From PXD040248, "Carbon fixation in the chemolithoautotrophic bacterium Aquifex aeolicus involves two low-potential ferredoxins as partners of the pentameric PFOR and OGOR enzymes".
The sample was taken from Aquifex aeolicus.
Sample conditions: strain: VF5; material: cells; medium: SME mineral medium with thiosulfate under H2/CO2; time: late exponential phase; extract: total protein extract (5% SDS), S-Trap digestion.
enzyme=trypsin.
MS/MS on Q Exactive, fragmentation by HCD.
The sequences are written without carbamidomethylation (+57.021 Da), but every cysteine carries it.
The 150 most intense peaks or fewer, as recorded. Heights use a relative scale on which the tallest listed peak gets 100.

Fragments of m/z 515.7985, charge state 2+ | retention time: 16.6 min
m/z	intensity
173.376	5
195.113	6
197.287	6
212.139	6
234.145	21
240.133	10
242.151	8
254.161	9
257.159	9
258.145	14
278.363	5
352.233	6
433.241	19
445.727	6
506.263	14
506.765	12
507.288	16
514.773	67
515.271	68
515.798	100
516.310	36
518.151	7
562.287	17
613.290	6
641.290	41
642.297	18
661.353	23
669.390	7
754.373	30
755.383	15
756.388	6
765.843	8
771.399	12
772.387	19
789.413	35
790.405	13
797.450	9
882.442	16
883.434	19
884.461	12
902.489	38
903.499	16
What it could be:
1. KLQVEAQSK [confident, 99%]
Chemical formula: C44H79N13O15 | Calculated mass: 1029.5819 Da | Intensity explained: 43% | Cleavages seen: 7 of 8 | Order taken from the database: S8-K9
What each peak is:
y2	234.145
int(LQ)	242.151
b3-H2O	352.233
y4	433.241
parent-NH3^2	507.288
parent^2	515.798
y5	562.287
y6	661.353
b6	669.390
y7-H2O	771.399
y7-NH3	772.387
y7	789.413
b7	797.450
y8	902.489
y8 isotope	903.499